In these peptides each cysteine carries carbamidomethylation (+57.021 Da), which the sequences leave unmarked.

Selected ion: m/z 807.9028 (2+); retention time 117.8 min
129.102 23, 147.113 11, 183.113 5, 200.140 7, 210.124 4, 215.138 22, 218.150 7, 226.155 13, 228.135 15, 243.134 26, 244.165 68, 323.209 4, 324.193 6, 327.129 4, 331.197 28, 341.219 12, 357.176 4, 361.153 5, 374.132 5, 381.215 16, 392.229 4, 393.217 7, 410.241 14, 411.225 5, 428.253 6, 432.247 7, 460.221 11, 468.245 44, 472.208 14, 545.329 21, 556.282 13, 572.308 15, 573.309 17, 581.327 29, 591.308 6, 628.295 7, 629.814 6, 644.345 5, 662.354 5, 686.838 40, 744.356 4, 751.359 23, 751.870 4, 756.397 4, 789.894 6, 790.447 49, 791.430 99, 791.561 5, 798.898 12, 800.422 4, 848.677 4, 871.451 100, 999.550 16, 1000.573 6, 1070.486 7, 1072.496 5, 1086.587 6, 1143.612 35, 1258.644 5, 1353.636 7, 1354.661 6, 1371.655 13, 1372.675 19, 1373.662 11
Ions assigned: 147.113 [y1 +K]; 244.165 [y2 +P]; 331.197 [y3 +S]; 432.247 [y4 +T]; 545.329 [y5 +L]; 871.451 [y8 +PND]; 999.550 [y9 +K]; 1086.587 [y10 +S]; 1143.612 [y11 +G]; 572.308 [y11^2+]; 1258.644 [y12 +D]; 629.814 [y12^2+]; 1372.675 [y13 +N]; 686.838 [y13^2+]; 751.359 [y14^2+ +E]; 243.134 [b2 +LE]; 357.176 [b3 +N]; 472.208 [b4 +D]; 744.356 [b7 +GSK]; 1070.486 [b10 +PND]; 1371.655 [b13 +LTS]; 129.102 [y1-18]; 226.155 [y2-18]; 756.397 [y7-18]; 1354.661 [y13-18]; 1353.636 [b13-18]; 215.138 [a2]; 798.898 [prec-18^2+]; 327.129 [int. PND]; 374.132 [int. NDGS]; 628.295 [int. PNDLTS]
Possible peptides:
- LENDGSKPNDLTSPK: 99%
Monoisotopic mass: 1613.7897 Da
Precursor error: +0.8 ppm
Explained intensity: 56%
Protein match: Outer membrane protein assembly factor BamA (bamA, O25369)
Location: 21-35
Cleavage: one end was not made by the enzyme
Stretches of unproven order: P8-D10

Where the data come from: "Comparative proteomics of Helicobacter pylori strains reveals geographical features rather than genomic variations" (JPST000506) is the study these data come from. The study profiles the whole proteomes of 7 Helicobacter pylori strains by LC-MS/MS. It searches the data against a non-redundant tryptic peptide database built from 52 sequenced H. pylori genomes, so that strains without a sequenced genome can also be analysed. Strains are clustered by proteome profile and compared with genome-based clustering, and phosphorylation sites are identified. Bacterial cell lysates digested with trypsin, with phosphopeptide analysis; LC-MS/MS on Q Exactive and TripleTOF 5600 instruments. Sample conditions: organism: Helicobacter pylori. Protein cleavage by trypsin.